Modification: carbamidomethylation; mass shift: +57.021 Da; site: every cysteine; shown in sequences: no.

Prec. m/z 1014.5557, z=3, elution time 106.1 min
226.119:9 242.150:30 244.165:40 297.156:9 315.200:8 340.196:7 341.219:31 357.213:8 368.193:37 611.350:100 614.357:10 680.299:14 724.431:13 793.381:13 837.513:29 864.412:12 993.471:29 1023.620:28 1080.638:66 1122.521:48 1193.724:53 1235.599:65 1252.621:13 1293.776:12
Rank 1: ASSRYDIAEELKSADLVIGSVLIPGAAAPK, probability 0.90
PTMs: none
Molecular formula: C135H225N35O44
Monoisotopic mass: 3040.6445 Da
Mass error: +0.3 ppm
Explained intensity: 85%
Backbone bonds with an ion: 14 of 29
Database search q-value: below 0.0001
Observed mass: 3040.645 Da
Stretches of unproven order: A1-D6, K12-V17, S20-V21, P24-A27, P29-K30
Fragment annotation: 226.119: internal PGA | 244.165: y(2) | 297.156: internal PGAA | 315.200: y(3) | 357.213: internal VIGS | 368.193: internal PGAAA | 611.350: y(7) | 680.299: b(6) | 724.431: y(8) | 793.381: b(7) | 837.513: y(9) | 864.412: b(8) | 993.471: b(9) | 1023.620: y(11) | 1080.638: y(12) | 1122.521: b(10) | 1193.724: y(13) | 1235.599: b(11)

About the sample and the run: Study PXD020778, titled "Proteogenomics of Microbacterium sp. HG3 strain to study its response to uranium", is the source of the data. Organism: Microbacterium sp. Sample details: strain: HG3. Proteins were digested with trypsin. Instrument of acquisition: Q Exactive HF.